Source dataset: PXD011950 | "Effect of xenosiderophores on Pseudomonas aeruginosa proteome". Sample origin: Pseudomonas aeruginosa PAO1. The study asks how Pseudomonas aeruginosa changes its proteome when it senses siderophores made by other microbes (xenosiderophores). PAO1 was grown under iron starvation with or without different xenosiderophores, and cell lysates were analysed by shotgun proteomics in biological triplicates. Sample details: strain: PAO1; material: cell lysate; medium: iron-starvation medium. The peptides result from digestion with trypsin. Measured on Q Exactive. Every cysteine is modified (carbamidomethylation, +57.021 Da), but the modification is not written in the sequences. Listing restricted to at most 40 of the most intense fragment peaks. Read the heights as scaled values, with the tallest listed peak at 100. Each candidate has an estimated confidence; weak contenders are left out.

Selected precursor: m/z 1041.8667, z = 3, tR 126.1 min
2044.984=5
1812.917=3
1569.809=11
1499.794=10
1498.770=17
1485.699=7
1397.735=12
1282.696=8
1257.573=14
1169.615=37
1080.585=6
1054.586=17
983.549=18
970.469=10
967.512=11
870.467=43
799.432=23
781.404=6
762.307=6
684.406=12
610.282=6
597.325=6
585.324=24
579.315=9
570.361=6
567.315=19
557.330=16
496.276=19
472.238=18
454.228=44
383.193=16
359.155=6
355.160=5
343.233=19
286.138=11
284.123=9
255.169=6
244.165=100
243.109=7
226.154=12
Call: SVIDGLPADVITMNQATDIDALADNGGLVPK, probability 99%
Mass error: -0.7 ppm; Bond coverage: 17 of 30; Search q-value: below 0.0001; Stretches of unproven order: S1-G5, P7-V10, T12-Q15, G26-L28, P30-K31
Assignments:
  244.165 y(2)
  343.233 y(3)
  570.361 y(6)
  684.406 y(7)
  799.432 y(8)
  870.467 y(9)
  983.549 y(10)
  1054.586 y(11)
  1169.615 y(12)
  1282.696 y(13)
  1397.735 y(14)
  1498.770 y(15)
  1569.809 y(16)
  472.238 b(5)
  585.324 b(6)
  967.512 b(10)
  1080.585 b(11)
  226.154 y(2)-H2O
  454.228 b(5)-H2O
  567.315 b(6)-H2O
  557.330 a(6)
  243.109 int NQ
  284.123 int PAD
  286.138 int IDG
  383.193 int DGLP
  496.276 int PADVI
  597.325 int PADVIT